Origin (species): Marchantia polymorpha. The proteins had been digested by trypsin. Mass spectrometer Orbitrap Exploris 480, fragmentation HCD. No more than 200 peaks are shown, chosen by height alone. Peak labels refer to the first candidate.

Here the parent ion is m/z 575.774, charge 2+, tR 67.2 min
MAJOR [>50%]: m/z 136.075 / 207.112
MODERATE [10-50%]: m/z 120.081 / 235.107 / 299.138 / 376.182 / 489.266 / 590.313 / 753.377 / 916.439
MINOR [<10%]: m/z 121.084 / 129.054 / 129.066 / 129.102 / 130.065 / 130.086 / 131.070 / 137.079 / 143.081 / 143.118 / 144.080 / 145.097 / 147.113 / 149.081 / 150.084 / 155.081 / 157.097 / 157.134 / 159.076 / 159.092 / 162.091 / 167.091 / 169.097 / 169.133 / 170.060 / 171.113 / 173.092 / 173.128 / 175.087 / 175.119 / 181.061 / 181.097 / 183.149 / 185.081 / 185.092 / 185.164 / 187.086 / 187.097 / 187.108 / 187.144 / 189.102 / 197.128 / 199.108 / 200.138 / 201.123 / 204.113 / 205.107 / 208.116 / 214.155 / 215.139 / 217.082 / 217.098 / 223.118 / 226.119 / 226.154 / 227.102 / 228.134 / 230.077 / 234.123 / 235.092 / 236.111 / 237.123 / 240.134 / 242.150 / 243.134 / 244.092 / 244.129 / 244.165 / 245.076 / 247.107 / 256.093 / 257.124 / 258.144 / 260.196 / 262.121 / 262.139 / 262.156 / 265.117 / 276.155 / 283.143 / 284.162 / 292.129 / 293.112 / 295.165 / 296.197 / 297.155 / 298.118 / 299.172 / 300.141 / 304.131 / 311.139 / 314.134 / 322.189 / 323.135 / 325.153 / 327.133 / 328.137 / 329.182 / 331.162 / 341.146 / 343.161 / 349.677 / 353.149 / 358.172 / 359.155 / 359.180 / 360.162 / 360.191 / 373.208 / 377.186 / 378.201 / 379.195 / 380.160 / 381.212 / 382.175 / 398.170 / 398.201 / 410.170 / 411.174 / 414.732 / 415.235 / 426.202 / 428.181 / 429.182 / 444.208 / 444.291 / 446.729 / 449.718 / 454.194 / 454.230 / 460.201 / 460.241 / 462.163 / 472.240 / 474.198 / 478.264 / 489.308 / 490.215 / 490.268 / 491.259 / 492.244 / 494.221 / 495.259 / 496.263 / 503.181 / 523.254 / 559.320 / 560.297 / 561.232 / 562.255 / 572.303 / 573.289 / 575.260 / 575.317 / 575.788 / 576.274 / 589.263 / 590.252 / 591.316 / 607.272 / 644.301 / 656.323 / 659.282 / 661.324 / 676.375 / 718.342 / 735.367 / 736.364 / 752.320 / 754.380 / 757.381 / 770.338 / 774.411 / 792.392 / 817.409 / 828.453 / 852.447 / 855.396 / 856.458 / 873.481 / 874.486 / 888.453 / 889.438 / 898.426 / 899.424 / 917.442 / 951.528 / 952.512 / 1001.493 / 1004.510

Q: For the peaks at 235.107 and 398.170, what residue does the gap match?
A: Peak-to-peak difference 163.063; matches tyrosine (Y), residue mass 163.063.

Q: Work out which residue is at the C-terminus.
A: K (lysine).

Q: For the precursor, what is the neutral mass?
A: That works out to 1149.533 Da: (m/z − 1.00728) × 2.

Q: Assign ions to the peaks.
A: 147.113 [y1 +K]; 262.139 [y2 +D]; 376.182 [y3 +N]; 489.266 [y4 +I]; 590.313 [y5 +T]; 753.377 [y6 +Y]; 916.439 [y7 +Y]; 235.107 [b2 +SF]; 398.170 [b3 +Y]; 561.232 [b4 +Y]; 129.102 [y1-H2O]; 130.086 [y1-NH3]; 244.129 [y2-H2O]; 358.172 [y3-H2O]; 359.155 [y3-NH3]; 472.240 [y4-NH3]; 572.303 [y5-H2O]; 573.289 [y5-NH3]; 735.367 [y6-H2O]; 898.426 [y7-H2O]; 449.718 [y7-H2O^2+]; 523.254 [y8-H2O^2+]; 217.098 [b2-H2O]; 380.160 [b3-H2O]; 207.112 [a2]; 187.144 [internal TI-CO]; 197.128 [internal TI-H2O]; 200.138 [internal IN-CO]; 215.139 [internal TI]; 228.134 [internal IN]; 230.077 [internal ND]; 237.123 [internal YT-CO]; 247.107 [internal YT-H2O]; 265.117 [internal YT]; 283.143 [internal FY-CO]; 299.138 [internal YY-CO]; 311.139 [internal FY]; 327.133 [internal YY]; 329.182 [internal TIN]; 343.161 [internal IND]; 360.191 [internal YTI-H2O]; 378.201 [internal YTI]; 410.170 [internal YYT-H2O]; 428.181 [internal YYT]; 444.208 [internal TIND]; 474.198 [internal FYY]; 492.244 [internal YTIN]; 120.081 [immonium F]; 136.075 [immonium Y]; 121.084 [immonium F 13C]; 137.079 [immonium Y 13C]; 208.116 [a2 13C]; 236.111 [b2 13C]; 300.141 [internal YY-CO 13C]; 328.137 [internal YY 13C]; 360.162 [y3-NH3 13C]; 377.186 [y3 13C]; 411.174 [internal YYT-H2O 13C]; 429.182 [internal YYT 13C]; 490.268 [y4 13C]; 591.316 [y5 13C]; 754.380 [y6 13C]; 899.424 [y7-H2O 13C]; 917.442 [y7 13C]

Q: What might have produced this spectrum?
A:
- SFYYTINDK - high, 99%

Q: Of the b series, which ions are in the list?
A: b2, b3 and b4.

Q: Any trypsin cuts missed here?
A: None present.

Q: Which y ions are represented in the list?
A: y1, y2, y3, y4, y5, y6 and y7.

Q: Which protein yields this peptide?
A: Large ribosomal subunit protein bL32c (rpl32, P12196), residues 45 to 53.